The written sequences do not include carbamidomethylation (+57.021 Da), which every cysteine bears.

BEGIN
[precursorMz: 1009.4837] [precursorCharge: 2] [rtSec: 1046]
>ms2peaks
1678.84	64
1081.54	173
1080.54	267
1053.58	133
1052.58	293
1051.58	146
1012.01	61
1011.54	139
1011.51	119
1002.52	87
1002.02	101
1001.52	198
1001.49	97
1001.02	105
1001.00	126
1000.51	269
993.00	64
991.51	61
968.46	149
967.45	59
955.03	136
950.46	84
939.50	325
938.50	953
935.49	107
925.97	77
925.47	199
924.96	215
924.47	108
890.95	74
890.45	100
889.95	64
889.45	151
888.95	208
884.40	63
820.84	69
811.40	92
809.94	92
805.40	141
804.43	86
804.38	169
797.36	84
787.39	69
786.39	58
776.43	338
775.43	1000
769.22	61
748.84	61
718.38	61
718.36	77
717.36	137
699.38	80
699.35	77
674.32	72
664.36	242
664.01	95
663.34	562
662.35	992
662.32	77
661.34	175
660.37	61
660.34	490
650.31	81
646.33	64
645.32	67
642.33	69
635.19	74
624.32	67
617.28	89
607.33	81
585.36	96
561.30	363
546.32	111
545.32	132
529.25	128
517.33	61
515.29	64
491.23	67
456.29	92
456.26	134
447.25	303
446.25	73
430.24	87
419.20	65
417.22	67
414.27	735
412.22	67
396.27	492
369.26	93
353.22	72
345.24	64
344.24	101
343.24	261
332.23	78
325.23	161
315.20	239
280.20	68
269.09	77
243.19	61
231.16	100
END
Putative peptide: AVATAMN[+0.9840]GSYLYITNDQGK (prob. 98%)
Modified residues: deamidation on N7
Molecular formula: C87H136N22O31S
Mass error: +3.3 ppm
Intensity explained: 61%
Backbone bonds with an ion: 15 of 18
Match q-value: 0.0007
Organism: Saccharomyces cerevisiae
Neutral mass: 2016.953 Da
Residues the ladder does not order: A1-V2, Q17-K19
Interpreted peaks:
ion	m/z
a4 or y3-NH3	315.20
b4-H2O	325.23
y3	332.23
b4	343.24
b5-H2O	396.27
b5	414.27
y4-NH3	430.24
y4	447.25
a6	517.33
b6	545.32
y5	561.30
b7-H2O	642.33
y6-NH3	645.32
b7	660.34
y6	662.35
y6 isotope	663.34
b8-H2O	699.38
b8	717.36
b8 isotope	718.36
y7	775.43
y7 isotope	776.43
b9-H2O	786.39
b9-NH3	787.39
b9	804.38
y16 2+	888.95
y17 2+	924.47
y8	938.50
y8 isotope	939.50
b10-NH3	950.46
b10	967.45
parent-H2O 2+	1000.51
y9	1051.58
a11	1052.58
b11	1080.54
b11 isotope	1081.54

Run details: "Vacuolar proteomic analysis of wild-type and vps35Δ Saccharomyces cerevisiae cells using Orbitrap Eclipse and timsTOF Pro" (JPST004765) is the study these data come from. Species sampled: Saccharomyces cerevisiae. Recorded for this sample: strain: BY4741; material: isolated vacuoles; genotype: vps35 deletion; time: stationary phase. Peptides were produced with trypsin as the protease. Low-resolution MS/MS; allow 0.5 m/z on fragment masses.